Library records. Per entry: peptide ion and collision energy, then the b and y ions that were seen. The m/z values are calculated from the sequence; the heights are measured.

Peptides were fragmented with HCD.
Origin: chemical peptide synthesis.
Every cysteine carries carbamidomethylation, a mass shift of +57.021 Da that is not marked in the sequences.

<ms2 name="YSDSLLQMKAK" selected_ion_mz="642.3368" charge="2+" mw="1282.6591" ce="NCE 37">
<mzs>147.113 218.150 251.103 346.245 359.718 366.130 416.260 453.162 459.776 477.285 517.289 560.805 566.246 605.344 679.330 718.428 831.512 918.544 1033.571 1120.603 1137.561</mzs>
<intensities>4106 5562 5640 6172 412 2078 195 1740 576 7700 1070 974 528 5771 272 10000 2642 3547 3950 4795 296</intensities>
<label>"y1" "y2" "b2" "y3" "y6++" "b3" "y7++" "b4" "y8++" "y4" "y9++" "y10++" "b5" "y5" "b6" "y6" "y7" "y8" "y9" "y10" "b10"</label>
</ms2>

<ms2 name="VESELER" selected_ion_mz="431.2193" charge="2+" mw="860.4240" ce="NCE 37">
<mzs>175.119 229.118 417.246 633.320 762.363</mzs>
<intensities>10000 917 552 2352 1205</intensities>
<label>"y1" "b2" "y3" "y5" "y6"</label>
</ms2>

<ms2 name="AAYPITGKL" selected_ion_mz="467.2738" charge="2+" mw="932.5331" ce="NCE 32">
<mzs>132.102 143.081 260.197 306.145 314.705 317.218 396.237 418.266 531.350 628.403 791.466 862.503</mzs>
<intensities>910 1388 1124 446 5874 1648 1142 5645 2059 10000 1504 204</intensities>
<label>"y1" "b2" "y2" "b3" "y6++" "y3" "y7++" "y4" "y5" "y6" "y7" "y8"</label>
</ms2>